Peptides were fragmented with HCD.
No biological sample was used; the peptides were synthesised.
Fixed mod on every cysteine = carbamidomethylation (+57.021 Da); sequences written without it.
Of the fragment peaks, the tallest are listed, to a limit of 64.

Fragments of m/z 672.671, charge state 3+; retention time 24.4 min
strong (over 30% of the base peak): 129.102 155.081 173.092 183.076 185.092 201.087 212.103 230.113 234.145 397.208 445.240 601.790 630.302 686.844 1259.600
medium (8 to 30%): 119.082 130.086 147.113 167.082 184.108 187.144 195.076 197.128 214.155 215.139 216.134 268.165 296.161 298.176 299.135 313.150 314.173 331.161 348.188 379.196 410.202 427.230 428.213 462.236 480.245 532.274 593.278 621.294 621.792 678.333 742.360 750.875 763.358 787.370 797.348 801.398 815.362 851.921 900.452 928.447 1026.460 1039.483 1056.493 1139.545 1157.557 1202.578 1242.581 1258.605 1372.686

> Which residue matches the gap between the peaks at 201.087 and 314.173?
The gap comes to 113.086. The residue that fits is leucine or isoleucine (L/I), residue mass 113.084.

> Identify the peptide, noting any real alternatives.
EALTTQLGPGREGSSSPNSK, probability 99%

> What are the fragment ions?
129.102 → y1-H2O
130.086 → y1-NH3
147.113 → y1
155.081 → GP internal
167.082 → SP-H2O internal
173.092 → a2
183.076 → b2-H2O
184.108 → PN-CO internal
185.092 → SP internal
187.144 → LT-CO internal
197.128 → LT-H2O internal
201.087 → b2
212.103 → PN internal
215.139 → LT internal
216.134 → y2-H2O
230.113 → TQ internal
234.145 → y2
268.165 → LGP internal
296.161 → b3-H2O
299.135 → SPN internal
314.173 → b3
331.161 → y3-NH3
348.188 → y3
397.208 → b4-H2O
427.230 → y4-H2O
428.213 → y4-NH3
445.240 → y4
532.274 → y5
593.278 → y12-NH3++
601.790 → y12++
621.294 → y13-H2O++
621.792 → y13-NH3++
630.302 → y13++
678.333 → y14-NH3++
686.844 → y14++
742.360 → y15-NH3++
750.875 → y15++
763.358 → y8
801.398 → y16++
851.921 → y17++
1202.578 → y12
1242.581 → y13-NH3
1259.600 → y13
1372.686 → y14